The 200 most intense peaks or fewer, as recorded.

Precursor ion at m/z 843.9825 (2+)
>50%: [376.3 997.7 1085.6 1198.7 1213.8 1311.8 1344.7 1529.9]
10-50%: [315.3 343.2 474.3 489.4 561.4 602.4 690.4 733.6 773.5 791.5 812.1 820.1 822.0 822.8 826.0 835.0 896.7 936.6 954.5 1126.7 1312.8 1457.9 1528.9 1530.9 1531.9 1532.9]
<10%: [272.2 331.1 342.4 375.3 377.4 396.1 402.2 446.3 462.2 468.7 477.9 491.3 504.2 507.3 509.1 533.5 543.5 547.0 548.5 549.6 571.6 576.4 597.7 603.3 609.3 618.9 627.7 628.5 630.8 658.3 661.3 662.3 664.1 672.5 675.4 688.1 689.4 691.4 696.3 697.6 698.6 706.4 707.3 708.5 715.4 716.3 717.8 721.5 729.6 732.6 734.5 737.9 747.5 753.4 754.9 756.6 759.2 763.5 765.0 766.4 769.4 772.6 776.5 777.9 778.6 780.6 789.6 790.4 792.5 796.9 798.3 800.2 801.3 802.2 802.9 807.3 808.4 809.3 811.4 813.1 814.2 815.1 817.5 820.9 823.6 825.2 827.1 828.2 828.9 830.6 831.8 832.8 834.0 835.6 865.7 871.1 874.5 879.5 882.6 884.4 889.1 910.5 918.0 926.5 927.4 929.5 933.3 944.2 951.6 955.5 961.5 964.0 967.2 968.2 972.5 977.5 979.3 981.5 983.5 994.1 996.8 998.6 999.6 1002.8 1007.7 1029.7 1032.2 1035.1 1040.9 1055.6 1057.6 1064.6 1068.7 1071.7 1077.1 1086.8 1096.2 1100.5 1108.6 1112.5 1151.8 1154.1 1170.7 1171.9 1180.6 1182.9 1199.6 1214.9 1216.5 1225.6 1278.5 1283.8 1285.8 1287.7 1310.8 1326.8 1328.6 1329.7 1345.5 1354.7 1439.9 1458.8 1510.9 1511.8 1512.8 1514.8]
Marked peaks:
mz,ion
376.3,y1 +K(tmt)
489.4,y2 +I
602.4,y3 +L
733.6,y4 +M
896.7,y5 +Y
997.7,y6 +T
1126.7,y7 +E
1213.8,y8 +S
1344.7,y9 +M
343.2,b1 +(tmt)-I
474.3,b2 +M
561.4,b3 +S
690.4,b4 +E
791.5,b5 +T
954.5,b6 +Y
1085.6,b7 +M
1198.7,b8 +L
1311.8,b9 +I
543.5,b3-18
672.5,b4-18
773.5,b5-18
936.6,b6-18
315.3,a1
446.3,a2
533.5,a3
662.3,a4
926.5,a6
835.0,precursor-18^2
377.4,y1 M+1
603.3,y3 M+1
691.4,b4 M+1
734.5,y4 M+1
792.5,b5 M+1
955.5,b6 M+1
998.6,y6 M+1
1199.6,b8 M+1
1214.9,y8 M+1
1312.8,b9 M+1
Best hit: (tmt)-IMSETYMLIK(tmt)
Certainty: very high, 99%
Not ruled out: -
Modified residues: a TMT 6/10/11-plex tag on the N-terminus and a TMT 6/10/11-plex tag on K10
Elemental formula: C71[13C]8H133N13[15N]2O20S2
Error: +0.2 ppm
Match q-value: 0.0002

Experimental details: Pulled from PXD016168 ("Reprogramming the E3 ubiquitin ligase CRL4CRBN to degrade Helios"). Sample species: Homo sapiens. Recorded for this sample: run type: fraction series; strain: Jurkat; material: cells; health: T-cell acute lymphoblastic leukemia cell line; time: 4 hours; tmt channels: vehicle (DMSO) x3, ALV1 1 µM, ALV2 1 µM; fraction: 22. Digestion protease: trypsin. Fragmentation: CID; instrument: Orbitrap Fusion Lumos. Fragment tolerance: 0.5 m/z.